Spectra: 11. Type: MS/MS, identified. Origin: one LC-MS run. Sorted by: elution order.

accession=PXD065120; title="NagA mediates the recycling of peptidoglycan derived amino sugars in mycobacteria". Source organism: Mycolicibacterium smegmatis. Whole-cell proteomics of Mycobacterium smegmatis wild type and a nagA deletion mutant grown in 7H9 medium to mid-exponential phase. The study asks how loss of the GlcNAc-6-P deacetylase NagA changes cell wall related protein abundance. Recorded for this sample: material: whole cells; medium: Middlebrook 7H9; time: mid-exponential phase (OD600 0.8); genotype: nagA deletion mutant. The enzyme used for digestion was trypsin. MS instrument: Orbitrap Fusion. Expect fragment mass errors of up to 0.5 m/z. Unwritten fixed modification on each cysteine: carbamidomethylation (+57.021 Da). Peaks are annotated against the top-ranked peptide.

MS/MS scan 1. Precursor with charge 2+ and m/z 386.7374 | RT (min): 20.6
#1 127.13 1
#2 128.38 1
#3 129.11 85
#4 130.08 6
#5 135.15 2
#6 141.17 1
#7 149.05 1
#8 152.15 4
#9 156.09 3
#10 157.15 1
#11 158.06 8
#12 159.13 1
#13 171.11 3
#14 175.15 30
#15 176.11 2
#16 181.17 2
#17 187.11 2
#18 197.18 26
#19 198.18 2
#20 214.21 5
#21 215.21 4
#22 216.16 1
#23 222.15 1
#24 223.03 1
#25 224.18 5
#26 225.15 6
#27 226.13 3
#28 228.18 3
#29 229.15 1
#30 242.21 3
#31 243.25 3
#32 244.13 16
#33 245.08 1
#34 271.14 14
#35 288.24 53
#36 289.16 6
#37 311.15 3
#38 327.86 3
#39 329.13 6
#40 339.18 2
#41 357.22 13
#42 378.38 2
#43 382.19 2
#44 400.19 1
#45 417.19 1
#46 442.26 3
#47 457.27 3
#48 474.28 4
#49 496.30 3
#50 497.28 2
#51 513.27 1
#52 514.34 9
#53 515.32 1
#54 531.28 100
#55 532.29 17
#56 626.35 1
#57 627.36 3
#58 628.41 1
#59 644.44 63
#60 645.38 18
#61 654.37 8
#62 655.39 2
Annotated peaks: y(1)-NH3+ = 158.06, y(1)+ = 175.15, a(2)+ = 214.21, b(2)-H2O+ = 224.18, b(2)-NH3+ = 225.15, b(2)+ = 242.21, a(3)+ or y(2)-NH3+ = 271.14, y(2)+ = 288.24, b(4)-NH3+ = 339.18, y(4)+ = 474.28, y(5)-NH3+ = 514.34, y(5)-NH3+ iso1 = 515.32, y(5)+ = 531.28, y(5)+ iso1 = 532.29, y(6)-NH3+ = 627.36, y(6)-NH3+ iso1 = 628.41, y(6)+ = 644.44, y(6)+ iso1 = 645.38
Best candidate: KIGGEIR
Assignment confidence: 99%

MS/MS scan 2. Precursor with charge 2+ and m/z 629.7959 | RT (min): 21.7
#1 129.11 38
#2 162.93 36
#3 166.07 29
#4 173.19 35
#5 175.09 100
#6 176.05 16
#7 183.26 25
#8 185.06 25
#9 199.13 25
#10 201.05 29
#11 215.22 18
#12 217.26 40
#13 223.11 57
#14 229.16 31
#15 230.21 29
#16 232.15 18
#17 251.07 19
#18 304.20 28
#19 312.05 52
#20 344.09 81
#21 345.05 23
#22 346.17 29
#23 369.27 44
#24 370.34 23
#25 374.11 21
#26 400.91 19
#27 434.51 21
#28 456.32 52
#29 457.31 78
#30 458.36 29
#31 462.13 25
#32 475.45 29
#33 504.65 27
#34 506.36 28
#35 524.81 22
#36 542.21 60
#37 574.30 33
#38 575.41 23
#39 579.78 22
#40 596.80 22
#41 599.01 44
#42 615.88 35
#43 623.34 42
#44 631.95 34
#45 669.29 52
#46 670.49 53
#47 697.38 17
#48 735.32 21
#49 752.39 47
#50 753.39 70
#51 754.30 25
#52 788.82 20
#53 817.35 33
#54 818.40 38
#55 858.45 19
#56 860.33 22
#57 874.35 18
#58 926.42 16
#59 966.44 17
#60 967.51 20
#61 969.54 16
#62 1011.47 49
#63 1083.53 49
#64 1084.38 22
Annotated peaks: y(1)+ = 175.09, a(2)+ = 201.05, b(2)+ = 229.16, y(2)+ = 312.05, b(3)+ = 344.09, y(3)+ = 369.27, y(4)+ = 456.32, y(6)+ = 669.29
Best candidate: IDDVM[+15.9949]NVSGHR
Assignment confidence: 99%

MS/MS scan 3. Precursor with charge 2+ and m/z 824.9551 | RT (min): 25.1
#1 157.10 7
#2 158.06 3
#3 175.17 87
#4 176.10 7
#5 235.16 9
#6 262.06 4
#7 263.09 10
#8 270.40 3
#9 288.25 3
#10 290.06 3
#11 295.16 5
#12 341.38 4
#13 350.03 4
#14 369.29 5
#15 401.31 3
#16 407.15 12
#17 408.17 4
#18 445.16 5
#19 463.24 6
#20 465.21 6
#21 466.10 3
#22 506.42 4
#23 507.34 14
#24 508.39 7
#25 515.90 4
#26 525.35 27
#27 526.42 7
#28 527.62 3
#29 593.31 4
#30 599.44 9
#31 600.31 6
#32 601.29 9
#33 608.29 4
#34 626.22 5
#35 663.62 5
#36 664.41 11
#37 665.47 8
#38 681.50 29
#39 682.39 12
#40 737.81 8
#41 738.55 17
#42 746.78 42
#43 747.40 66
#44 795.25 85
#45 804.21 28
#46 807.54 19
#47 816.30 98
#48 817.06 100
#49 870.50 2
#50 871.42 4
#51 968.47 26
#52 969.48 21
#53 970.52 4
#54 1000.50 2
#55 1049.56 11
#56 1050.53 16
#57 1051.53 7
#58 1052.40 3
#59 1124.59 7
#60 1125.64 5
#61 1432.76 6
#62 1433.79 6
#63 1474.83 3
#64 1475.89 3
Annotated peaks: y(1)-H2O+ = 157.10, y(1)+ = 175.17, a(2)+ = 235.16, b(2)+ = 263.09, b(4)-H2O+ = 445.16, b(4)+ = 463.24, y(4)-H2O+ = 507.34, y(8)++ = 515.90, y(4)+ = 525.35, y(4)+ iso1 = 526.42, b(6)-H2O+ = 601.29, y(5)-NH3+ = 664.41, y(5)+ = 681.50, y(5)+ iso1 = 682.39, p-H2O++ = 816.30, b(9)+ = 968.47, b(10)+ = 1124.59, b(10)+ iso1 = 1125.64, b(13)+ = 1474.83, b(13)+ iso1 = 1475.89
Best candidate: VYLSVGPHDRPPRR
Assignment confidence: 90%

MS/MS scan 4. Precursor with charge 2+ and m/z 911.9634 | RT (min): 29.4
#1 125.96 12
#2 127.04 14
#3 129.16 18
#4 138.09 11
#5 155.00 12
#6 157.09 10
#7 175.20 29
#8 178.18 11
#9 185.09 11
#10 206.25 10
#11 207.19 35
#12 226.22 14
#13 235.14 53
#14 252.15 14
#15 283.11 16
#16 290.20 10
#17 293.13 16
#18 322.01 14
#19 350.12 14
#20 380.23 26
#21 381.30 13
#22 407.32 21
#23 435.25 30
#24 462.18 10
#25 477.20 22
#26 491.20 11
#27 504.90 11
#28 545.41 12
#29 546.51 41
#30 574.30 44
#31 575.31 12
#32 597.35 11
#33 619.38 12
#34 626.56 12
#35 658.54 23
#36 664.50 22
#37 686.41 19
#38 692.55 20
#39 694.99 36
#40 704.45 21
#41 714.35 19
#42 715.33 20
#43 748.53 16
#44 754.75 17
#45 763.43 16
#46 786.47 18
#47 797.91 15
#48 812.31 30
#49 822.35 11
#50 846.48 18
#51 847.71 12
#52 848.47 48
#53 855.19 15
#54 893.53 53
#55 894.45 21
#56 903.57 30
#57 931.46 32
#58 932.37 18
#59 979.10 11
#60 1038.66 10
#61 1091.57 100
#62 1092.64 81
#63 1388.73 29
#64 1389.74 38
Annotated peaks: y(1)-H2O+ = 157.09, y(1)+ = 175.20, a(4)+ = 407.32, b(4)+ = 435.25, y(10)++ = 546.51, y(5)+ = 574.30, y(5)+ iso1 = 575.31, b(6)+ = 619.38, y(13)++ = 694.99, a(7)+ = 704.45, b(7)-H2O+ = 714.35, y(14)++ = 763.43, y(7)+ = 786.47, y(10)+ = 1091.57, y(10)+ iso1 = 1092.64, y(13)+ = 1388.73
Best candidate: ISPHPSIPHAPDAEAQR
Assignment confidence: 99%

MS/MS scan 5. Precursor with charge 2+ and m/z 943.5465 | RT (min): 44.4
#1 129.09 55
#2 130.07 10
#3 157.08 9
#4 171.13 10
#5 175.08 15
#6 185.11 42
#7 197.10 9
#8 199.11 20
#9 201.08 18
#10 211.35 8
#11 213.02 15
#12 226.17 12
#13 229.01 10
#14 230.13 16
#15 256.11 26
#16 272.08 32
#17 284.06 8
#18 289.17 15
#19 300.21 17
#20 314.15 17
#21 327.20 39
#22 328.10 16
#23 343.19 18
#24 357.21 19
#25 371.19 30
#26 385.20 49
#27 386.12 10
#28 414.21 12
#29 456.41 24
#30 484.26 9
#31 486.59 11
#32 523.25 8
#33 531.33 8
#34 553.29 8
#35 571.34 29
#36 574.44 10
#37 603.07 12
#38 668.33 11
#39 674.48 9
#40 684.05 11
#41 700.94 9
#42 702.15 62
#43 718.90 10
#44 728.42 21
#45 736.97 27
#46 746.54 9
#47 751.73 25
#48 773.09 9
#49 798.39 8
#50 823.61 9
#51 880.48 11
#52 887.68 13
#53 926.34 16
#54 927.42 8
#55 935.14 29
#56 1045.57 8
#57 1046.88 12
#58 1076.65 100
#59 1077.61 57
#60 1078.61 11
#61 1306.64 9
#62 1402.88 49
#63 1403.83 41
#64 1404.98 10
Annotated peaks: a(2)+ or y(1)-H2O+ = 157.08, y(1)+ = 175.08, b(2)+ = 185.11, b(3)+ = 256.11, y(3)-NH3+ = 272.08, y(3)+ = 289.17, a(4)+ = 357.21, b(4)+ = 385.20, b(4)+ iso1 = 386.12, b(5)+ = 484.26, y(5)+ = 531.33, a(6)+ = 553.29, y(11)++ = 603.07, y(6)+ = 668.33, y(13)++ = 702.15, y(14)++ = 751.73, y(8)+ = 880.48, y(10)+ = 1076.65, y(10)+ iso1 = 1077.61, y(13)+ = 1402.88, y(13)+ iso1 = 1403.83
Best candidate: IAAEVPTKPVIVHIEGGR
Assignment confidence: 99%

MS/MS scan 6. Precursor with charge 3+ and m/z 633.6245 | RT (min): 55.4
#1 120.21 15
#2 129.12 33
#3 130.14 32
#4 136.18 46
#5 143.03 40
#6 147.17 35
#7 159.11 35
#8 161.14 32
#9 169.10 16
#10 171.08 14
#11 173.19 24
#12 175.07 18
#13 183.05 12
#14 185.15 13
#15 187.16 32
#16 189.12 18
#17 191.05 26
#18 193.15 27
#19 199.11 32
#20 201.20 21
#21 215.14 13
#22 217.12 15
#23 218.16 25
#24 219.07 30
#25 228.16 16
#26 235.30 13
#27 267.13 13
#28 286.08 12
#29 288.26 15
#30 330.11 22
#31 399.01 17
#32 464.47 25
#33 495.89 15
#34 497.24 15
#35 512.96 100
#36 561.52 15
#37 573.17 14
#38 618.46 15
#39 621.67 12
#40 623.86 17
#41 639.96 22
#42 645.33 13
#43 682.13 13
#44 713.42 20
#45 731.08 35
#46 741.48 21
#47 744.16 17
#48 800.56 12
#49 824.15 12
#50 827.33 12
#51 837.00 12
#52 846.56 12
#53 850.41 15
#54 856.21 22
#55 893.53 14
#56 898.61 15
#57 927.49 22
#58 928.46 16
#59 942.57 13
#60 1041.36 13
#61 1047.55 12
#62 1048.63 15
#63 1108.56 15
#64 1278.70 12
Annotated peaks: Imm-F = 120.21, y(1)-H2O+ = 129.12, y(1)+ = 147.17, a(2)+ = 161.14, b(2)-H2O+ = 171.08, b(2)+ = 189.12, y(2)-NH3+ = 201.20, y(2)+ = 218.16, b(3)-H2O+ = 228.16, y(9)++ = 497.24, y(12)++ = 639.96, b(13)++ = 682.13, y(13)++ = 713.42, y(7)+ = 741.48, y(15)++ = 827.33, y(16)++ or y(8)+ = 856.21, y(10)+ = 1108.56, y(12)+ = 1278.70
Best candidate: STGEVM[+15.9949]GIDHDFGTAFAK
Assignment confidence: 99%

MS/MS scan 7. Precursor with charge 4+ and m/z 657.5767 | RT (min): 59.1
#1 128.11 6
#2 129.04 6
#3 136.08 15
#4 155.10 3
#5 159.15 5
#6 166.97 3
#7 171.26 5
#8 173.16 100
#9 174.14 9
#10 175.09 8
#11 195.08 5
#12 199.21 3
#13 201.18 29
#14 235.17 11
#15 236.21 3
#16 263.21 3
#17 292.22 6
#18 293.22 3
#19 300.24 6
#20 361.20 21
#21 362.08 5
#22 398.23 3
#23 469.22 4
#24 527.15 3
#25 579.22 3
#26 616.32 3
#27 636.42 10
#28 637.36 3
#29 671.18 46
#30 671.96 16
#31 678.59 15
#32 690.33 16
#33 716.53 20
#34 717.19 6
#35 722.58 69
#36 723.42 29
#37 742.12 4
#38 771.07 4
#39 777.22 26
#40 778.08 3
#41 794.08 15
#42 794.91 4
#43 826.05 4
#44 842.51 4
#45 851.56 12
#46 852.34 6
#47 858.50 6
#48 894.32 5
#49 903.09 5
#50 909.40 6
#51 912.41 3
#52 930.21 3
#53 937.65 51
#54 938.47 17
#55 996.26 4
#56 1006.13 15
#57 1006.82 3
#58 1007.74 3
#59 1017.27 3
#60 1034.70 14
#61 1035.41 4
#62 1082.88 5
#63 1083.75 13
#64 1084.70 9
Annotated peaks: Imm-Y = 136.08, Imm-W = 159.15, a(2)+ = 173.16, b(2)+ = 201.18, b(3)+ = 300.24, y(2)+ = 361.20, y(2)+ iso1 = 362.08, y(11)++ = 636.42, y(18)+++ = 671.18, b(13)++ = 678.59, y(19)+++ = 690.33, y(20)+++ = 722.58, y(14)++ = 794.08, y(15)++ = 851.56, y(7)+ = 858.50, y(17)++ = 937.65, y(18)++ = 1006.13, y(19)++ = 1034.70
Best candidate: TVVYPGHGDDTTLGAERPSLAEWR
Assignment confidence: 99%

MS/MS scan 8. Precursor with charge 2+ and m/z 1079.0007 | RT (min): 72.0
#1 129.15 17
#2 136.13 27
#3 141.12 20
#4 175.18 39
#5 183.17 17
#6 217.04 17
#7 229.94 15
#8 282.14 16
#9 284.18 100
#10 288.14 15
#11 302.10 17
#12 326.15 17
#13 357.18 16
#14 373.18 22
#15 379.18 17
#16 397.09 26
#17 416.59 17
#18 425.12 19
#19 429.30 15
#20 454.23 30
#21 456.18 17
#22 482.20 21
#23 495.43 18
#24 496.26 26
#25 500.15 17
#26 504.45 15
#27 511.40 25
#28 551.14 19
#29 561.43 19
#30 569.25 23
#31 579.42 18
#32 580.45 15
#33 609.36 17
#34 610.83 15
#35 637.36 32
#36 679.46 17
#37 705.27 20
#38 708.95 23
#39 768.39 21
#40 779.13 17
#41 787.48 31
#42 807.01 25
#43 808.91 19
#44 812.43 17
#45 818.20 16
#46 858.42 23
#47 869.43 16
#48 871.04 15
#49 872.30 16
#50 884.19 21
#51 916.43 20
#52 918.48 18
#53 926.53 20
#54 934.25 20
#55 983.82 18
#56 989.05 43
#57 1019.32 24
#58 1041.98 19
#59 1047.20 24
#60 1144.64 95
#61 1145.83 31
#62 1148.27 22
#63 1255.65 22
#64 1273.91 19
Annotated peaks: y(1)+ = 175.18, b(2)+ = 217.04, a(4)+ or y(3)-NH3+ = 357.18, b(5)-H2O+ = 482.20, b(5)+ = 500.15, y(12)++ = 637.36, b(9)+ = 884.19, y(9)-H2O+ = 916.43, y(9)+ = 934.25, y(11)+ = 1144.64, y(11)+ iso1 = 1145.83
Best candidate: TDPADLGDVEPLADDTASQAR
Assignment confidence: 90%

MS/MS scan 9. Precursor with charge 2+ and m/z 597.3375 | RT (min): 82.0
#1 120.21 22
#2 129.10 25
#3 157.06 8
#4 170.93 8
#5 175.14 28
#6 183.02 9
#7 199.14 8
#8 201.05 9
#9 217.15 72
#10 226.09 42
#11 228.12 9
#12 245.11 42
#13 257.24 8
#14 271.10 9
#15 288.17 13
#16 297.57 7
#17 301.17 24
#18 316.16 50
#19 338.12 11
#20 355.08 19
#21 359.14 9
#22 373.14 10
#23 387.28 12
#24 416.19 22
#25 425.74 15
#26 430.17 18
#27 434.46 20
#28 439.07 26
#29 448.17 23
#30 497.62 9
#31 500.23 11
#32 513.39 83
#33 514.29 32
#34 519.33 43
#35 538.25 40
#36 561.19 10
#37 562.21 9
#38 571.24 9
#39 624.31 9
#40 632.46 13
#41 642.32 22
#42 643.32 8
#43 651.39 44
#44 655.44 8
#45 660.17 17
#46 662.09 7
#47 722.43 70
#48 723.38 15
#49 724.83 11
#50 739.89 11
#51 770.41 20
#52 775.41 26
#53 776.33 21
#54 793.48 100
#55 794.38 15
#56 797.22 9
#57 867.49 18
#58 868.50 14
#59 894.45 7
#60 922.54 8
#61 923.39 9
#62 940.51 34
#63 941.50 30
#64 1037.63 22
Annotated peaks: Imm-F = 120.21, a(2)+ = 129.10, b(2)+ = 157.06, y(1)+ = 175.14, a(3)+ = 226.09, y(2)+ = 338.12, a(4)+ = 373.14, y(9)++ = 519.33, y(4)+ = 538.25, y(5)+ = 651.39, y(6)+ = 722.43, y(6)+ iso1 = 723.38, y(7)-H2O+ = 775.41, y(7)+ = 793.48, y(7)+ iso1 = 794.38, y(8)-H2O+ = 922.54, y(8)+ = 940.51, y(9)+ = 1037.63
Best candidate: GVPFAALVTYR
Assignment confidence: 99%

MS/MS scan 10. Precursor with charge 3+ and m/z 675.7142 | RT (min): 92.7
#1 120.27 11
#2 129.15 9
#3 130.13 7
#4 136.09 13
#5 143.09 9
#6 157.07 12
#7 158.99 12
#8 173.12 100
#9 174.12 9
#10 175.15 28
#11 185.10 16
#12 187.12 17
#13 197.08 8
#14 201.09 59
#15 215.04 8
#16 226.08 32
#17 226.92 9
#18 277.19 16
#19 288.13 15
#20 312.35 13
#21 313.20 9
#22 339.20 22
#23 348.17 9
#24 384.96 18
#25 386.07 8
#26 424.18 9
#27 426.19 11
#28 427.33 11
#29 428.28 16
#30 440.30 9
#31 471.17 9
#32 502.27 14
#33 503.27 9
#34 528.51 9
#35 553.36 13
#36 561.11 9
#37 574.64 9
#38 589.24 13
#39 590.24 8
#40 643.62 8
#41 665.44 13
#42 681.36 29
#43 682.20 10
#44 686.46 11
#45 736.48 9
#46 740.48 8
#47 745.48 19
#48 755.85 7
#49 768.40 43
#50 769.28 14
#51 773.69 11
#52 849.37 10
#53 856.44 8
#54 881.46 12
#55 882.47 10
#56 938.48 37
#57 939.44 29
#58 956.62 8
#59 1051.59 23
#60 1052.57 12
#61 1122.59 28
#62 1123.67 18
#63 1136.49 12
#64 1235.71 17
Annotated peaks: Imm-Y = 136.09, y(1)-H2O+ or y(2)++ = 157.07, a(2)+ = 173.12, y(1)+ = 175.15, b(2)+ = 201.09, y(4)++ = 277.19, b(3)+ = 288.13, y(3)+ = 440.30, y(4)+ = 553.36, y(6)+ = 681.36, y(6)+ iso1 = 682.20, b(15)++ = 736.48, y(7)+ = 768.40, y(7)+ iso1 = 769.28, y(8)+ = 881.46, y(9)+ = 938.48, y(10)+ = 1051.59, y(10)+ iso1 = 1052.57, y(11)+ = 1122.59, y(11)+ iso1 = 1123.67, y(12)+ = 1235.71
Best candidate: TVSPQLYIALGISGAIQHR selected as M+1
Assignment confidence: 90%

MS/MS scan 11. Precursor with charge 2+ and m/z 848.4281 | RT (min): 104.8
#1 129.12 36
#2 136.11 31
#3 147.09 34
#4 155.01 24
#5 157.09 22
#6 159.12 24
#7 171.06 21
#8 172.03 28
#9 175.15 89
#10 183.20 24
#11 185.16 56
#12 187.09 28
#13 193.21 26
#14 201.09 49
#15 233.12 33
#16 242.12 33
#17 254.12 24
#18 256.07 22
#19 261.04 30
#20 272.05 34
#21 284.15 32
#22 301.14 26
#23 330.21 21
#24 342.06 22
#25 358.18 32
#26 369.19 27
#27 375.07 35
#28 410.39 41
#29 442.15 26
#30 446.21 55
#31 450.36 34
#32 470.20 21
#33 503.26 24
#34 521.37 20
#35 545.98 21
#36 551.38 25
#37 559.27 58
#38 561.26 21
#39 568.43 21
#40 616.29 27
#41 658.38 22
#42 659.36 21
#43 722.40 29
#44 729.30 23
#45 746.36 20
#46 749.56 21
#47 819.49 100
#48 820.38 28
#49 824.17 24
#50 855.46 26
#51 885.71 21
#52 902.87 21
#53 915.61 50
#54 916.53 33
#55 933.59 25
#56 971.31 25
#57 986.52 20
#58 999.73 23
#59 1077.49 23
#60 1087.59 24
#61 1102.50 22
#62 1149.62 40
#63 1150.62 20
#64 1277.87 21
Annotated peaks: Imm-Y = 136.11, y(1)-H2O+ = 157.09, Imm-W = 159.12, y(1)+ = 175.15, b(2)-H2O+ = 183.20, b(2)+ = 201.09, b(3)-H2O+ = 254.12, b(3)+ = 272.05, y(5)+ = 503.26, y(6)+ = 616.29, y(7)+ = 729.30, y(8)+ = 915.61, y(8)+ iso1 = 916.53, y(9)+ = 986.52, y(10)+ = 1149.62, y(10)+ iso1 = 1150.62
Best candidate: EAAFQYAWLLAAADR
Assignment confidence: 99%